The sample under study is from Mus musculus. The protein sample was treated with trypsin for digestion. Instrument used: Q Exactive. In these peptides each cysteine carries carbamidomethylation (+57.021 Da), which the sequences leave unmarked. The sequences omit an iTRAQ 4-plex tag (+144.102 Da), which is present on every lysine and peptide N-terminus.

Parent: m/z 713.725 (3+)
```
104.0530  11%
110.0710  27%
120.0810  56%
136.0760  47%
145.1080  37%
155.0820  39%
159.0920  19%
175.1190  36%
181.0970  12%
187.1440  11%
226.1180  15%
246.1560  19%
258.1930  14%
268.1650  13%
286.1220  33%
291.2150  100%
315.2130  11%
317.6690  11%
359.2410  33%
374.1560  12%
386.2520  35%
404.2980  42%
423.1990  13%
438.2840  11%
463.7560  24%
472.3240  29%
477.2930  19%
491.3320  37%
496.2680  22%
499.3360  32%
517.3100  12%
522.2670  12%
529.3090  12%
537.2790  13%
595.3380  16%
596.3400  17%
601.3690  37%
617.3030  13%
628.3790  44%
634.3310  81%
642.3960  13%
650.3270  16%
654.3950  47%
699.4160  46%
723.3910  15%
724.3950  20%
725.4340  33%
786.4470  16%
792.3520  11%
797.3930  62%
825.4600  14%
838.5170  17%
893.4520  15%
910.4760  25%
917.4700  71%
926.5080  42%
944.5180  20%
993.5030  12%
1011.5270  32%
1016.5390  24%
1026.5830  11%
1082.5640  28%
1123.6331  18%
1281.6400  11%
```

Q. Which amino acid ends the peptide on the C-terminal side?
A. Arginine (R).

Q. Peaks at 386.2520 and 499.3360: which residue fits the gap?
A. Gap 113.0840: leucine or isoleucine (L/I), residue mass 113.0841.

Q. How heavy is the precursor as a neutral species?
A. The calculation (m/z − 1.00728) × 3 returns 2138.153 Da.

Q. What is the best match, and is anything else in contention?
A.
* VAALEASGTLATLYPGAFSR (very strong)

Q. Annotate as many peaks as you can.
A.
120.0810 F immonium
136.0760 Y immonium
145.1080 tag ion
155.0820 internal PG
175.1190 y1
226.1180 internal PGA
315.2130 b2
317.6690 y6 2+
386.2520 b3
499.3360 b4
537.2790 y5
617.3030 y6-NH3
628.3790 b5
634.3310 y6
699.4160 b6
786.4470 b7
797.3930 y7
825.4600 b8-H2O
893.4520 y8-NH3
910.4760 y8
926.5080 b9-H2O
944.5180 b9
1011.5270 y9
1082.5640 y10

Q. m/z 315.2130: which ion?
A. Peak at m/z 315.2130, assigned b2: the first 2 residues (VA), charge 1+.

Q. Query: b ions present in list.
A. b2, b3, b4, b5, b6, b7 and b9.

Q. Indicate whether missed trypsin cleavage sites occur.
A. No missed sites.

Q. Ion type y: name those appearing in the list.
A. y1, y5, y6, y7, y8, y9 and y10.